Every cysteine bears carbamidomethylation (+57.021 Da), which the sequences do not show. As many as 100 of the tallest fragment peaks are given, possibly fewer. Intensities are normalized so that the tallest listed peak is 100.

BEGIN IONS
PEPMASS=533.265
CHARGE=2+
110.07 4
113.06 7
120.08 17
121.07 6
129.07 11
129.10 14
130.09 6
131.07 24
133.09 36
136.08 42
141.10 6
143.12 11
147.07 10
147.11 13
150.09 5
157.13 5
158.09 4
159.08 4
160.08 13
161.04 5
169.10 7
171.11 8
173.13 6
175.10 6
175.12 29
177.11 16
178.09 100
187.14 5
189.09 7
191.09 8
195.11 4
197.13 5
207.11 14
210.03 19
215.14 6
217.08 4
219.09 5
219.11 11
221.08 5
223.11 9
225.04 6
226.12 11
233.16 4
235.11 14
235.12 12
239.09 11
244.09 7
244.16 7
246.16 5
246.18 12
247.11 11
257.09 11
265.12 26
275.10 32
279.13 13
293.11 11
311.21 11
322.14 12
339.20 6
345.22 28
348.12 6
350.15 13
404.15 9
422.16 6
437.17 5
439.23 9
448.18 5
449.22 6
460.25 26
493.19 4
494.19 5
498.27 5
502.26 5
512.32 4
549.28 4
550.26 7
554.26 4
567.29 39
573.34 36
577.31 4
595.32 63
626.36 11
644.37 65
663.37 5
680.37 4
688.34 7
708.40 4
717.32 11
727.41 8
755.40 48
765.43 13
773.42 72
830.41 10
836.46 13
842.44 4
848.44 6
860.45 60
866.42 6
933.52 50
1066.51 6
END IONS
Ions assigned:
m/z 175.12: y1 +R
m/z 246.16: y2 +A
m/z 345.22: y3 +V
m/z 460.25: y4 +D
m/z 573.34: y5 +L
m/z 644.37: y6 +A
m/z 773.42: y7 +E
m/z 860.45: y8 +S
m/z 293.11: b2 +(ac)-YS
m/z 422.16: b3 +E
m/z 493.19: b4 +A
m/z 158.09: y1-NH3
m/z 626.36: y6-H2O
m/z 755.40: y7-H2O
m/z 842.44: y8-H2O
m/z 275.10: b2-H2O
m/z 404.15: b3-H2O
m/z 178.09: a1
m/z 265.12: a2
m/z 143.12: internal VA-CO
m/z 171.11: internal VA
m/z 189.09: internal SE-CO
m/z 217.08: internal SE
m/z 136.08: immonium Y
Proposed sequence: (ac)-YSEALDVAR
Confidence: probable
Modifications: acetylation on the N-terminus
Monoisotopic mass: 1064.5138 Da
Intensity explained: 45%
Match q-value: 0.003
Observed mass: 1064.515 Da
Order taken from the database: none

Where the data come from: Proteolysis was carried out with trypsin. MS used: Q Exactive. Multiply charged fragments may be listed at their singly charged m/z, since the data were charge-deconvoluted.